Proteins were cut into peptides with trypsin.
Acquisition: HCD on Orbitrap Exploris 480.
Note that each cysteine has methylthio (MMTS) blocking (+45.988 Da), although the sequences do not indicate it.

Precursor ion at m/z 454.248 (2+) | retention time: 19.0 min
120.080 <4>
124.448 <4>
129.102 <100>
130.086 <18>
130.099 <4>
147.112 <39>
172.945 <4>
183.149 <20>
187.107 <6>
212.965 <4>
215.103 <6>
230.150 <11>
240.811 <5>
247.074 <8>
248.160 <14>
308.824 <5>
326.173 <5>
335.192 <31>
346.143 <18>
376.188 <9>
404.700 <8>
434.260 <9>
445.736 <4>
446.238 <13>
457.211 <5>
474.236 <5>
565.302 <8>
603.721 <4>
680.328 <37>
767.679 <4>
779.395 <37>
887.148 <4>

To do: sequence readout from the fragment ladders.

With m/z 454.248 and charge 2+, the precursor has a neutral mass of 906.481 Da.

y series, read from the C-terminus, starting from water plus a proton (19.018):
y1 147.112: +128.094 = K
y2 248.160: +101.048 = T
y3 335.192: +87.032 = S
y4 434.260: +99.068 = V
y5 565.302: +131.042 = M
y6 680.328: +115.026 = D
y7 779.395: +99.067 = V
Delta (MH+ - last y): 128.09 = K

Spectrum assigned to KVDMVSTK (calc. 906.484 Da).

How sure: near certain, 99%
Ions assigned: 147.112 = y1; 248.160 = y2; 335.192 = y3; 434.260 = y4; 565.302 = y5; 680.328 = y6; 779.395 = y7; 474.236 = b4; 129.102 = y1-H2O; 130.086 = y1-NH3; 230.150 = y2-H2O; 326.173 = b3-NH3; 457.211 = b4-NH3; 445.736 = p-NH3²⁺; 187.107 = int VS; 215.103 = int VD; 247.074 = int DM; 346.143 = int VDM